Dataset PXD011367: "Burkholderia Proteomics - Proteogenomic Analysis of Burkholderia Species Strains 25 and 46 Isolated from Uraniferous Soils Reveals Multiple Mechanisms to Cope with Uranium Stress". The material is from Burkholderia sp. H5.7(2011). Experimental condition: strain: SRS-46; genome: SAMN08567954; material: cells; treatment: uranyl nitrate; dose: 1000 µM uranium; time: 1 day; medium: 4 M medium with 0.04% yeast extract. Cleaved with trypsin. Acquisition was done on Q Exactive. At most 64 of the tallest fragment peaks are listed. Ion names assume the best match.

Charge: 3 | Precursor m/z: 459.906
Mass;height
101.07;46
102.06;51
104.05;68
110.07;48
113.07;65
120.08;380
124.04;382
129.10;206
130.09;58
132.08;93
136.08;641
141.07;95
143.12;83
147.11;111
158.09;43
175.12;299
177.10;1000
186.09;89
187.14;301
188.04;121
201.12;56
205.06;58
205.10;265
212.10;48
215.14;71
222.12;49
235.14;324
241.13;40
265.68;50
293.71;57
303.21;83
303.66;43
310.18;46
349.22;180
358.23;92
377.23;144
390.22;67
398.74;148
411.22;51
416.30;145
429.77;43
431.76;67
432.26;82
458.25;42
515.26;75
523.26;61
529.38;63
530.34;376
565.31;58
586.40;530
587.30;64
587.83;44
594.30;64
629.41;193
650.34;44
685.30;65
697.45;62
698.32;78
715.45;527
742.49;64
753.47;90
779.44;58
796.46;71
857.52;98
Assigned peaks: 175.12: y1, 303.21: y2, 530.34: y5, 265.68: y5++, 629.41: y6, 742.49: y7, 857.52: y8, 205.06: b2, 158.09: y1-NH3, 141.07: b2-CH4SO, 685.30: b8-CH4SO, 104.05: immonium M
Putative peptide: GM[Oxidation]GGAMDLVAGVKR (85%)
PTMs: oxidation on M2; Elemental formula: C56H100N18O18S2; Theoretical neutral mass: 1376.6904 Da; Bond coverage: 7 of 13; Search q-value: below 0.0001; Neutral mass: 1376.696 Da; Order taken from the database: G1-M2, G3-M6, A10-V12